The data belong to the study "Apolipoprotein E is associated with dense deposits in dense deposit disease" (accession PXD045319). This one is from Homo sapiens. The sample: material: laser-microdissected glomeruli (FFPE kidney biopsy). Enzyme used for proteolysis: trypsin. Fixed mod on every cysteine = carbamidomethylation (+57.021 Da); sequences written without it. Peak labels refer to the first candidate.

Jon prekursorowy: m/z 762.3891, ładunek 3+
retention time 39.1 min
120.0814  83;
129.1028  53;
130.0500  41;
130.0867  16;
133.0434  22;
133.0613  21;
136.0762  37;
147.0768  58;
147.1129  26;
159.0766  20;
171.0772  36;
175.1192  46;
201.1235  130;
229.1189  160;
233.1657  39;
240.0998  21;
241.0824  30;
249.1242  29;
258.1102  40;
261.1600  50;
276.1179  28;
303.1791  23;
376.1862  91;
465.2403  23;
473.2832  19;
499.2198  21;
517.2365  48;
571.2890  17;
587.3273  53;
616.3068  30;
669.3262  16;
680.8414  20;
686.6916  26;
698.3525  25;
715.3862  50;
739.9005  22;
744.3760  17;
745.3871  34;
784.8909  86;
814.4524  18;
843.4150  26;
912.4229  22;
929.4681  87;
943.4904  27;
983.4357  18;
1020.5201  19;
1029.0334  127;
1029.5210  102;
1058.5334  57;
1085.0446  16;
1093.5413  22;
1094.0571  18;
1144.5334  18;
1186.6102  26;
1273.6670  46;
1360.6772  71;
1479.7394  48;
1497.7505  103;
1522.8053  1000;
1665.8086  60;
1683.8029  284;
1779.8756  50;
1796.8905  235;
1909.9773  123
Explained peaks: 120.0814 -> imm. F, 175.1192 -> y1, 201.1235 -> a2, 229.1189 -> b2, 233.1657 -> FL-CO internal, 261.1600 -> FL internal, 303.1791 -> y2, 376.1862 -> b3, 473.2832 -> y4, 587.3273 -> y5, 680.8414 -> y12²⁺, 698.3525 -> y6-NH3, 715.3862 -> y6, 784.8909 -> y14²⁺, 814.4524 -> y7, 943.4904 -> y8, 1020.5201 -> y18-NH3²⁺, 1029.0334 -> y18²⁺, 1058.5334 -> y9, 1085.0446 -> y19-NH3²⁺, 1093.5413 -> y19²⁺, 1186.6102 -> y10, 1273.6670 -> y11, 1360.6772 -> y12, 1479.7394 -> y13-H2O, 1497.7505 -> y13, 1665.8086 -> y15-H2O, 1683.8029 -> y15, 1779.8756 -> y16-NH3, 1796.8905 -> y16, 1909.9773 -> y17
Top candidate: VEFLLN(deam)AHSSKDEVQNAVQR
Estimated confidence: 0.98
Mods: deamidation on N6 | Formula: C98H157N29O34 | Calculated mass: 2284.1448 Da | Precursor mass error: +0.3 ppm | Matched intensity: 52% | Bonds covered: 18 of 19 | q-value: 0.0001 | Species: Homo sapiens | Measured neutral mass: 2284.145 Da